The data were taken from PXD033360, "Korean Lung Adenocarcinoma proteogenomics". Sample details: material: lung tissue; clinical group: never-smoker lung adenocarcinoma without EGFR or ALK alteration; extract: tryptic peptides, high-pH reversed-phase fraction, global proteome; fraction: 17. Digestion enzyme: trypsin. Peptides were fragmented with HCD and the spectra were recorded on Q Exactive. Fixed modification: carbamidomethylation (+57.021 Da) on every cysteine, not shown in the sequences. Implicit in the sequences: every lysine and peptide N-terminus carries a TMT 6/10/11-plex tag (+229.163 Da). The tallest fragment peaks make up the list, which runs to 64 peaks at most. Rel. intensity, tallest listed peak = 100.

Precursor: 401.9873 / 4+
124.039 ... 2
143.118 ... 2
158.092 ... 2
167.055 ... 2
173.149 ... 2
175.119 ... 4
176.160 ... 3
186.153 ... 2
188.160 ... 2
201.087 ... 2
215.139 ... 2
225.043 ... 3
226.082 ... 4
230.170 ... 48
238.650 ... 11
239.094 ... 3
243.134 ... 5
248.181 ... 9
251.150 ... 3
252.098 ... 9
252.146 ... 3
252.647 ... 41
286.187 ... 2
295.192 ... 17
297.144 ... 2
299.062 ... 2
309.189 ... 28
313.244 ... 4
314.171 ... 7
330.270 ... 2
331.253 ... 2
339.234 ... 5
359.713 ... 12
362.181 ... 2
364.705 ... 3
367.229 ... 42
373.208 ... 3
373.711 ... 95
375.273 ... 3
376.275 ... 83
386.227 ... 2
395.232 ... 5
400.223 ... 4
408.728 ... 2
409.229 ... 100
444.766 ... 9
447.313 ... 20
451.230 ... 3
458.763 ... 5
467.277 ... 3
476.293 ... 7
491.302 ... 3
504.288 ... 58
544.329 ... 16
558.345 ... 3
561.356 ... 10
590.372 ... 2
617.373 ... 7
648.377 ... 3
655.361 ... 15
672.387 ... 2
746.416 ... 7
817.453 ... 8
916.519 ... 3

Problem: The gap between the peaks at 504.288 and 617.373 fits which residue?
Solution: Spacing 113.085 -> leucine or isoleucine (L/I), residue mass 113.084.

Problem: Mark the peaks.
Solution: 376.275 y1 | 447.313 y2 | 561.356 y3 | 367.229 b1 | 504.288 b2 | 252.647 b2++ | 617.373 b3 | 309.189 b3++ | 746.416 b4 | 373.711 b4++ | 817.453 b5 | 409.229 b5++ | 916.519 b6 | 458.763 b6++ | 544.329 y3-NH3 | 672.387 y4-NH3 | 364.705 b4-H2O++ | 400.223 b5-H2O++ | 339.234 a1 | 476.293 a2 | 201.087 internal EA | 215.139 internal LE-CO | 243.134 internal LE | 251.150 internal HL | 314.171 internal LEA | 451.230 internal HLEA | 230.170 whole tag

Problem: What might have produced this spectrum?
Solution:
#1 HHLEAVQNAK (99%)

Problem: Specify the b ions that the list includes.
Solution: b1, b2, b3, b4, b5 and b6.

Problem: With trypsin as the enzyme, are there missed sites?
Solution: None.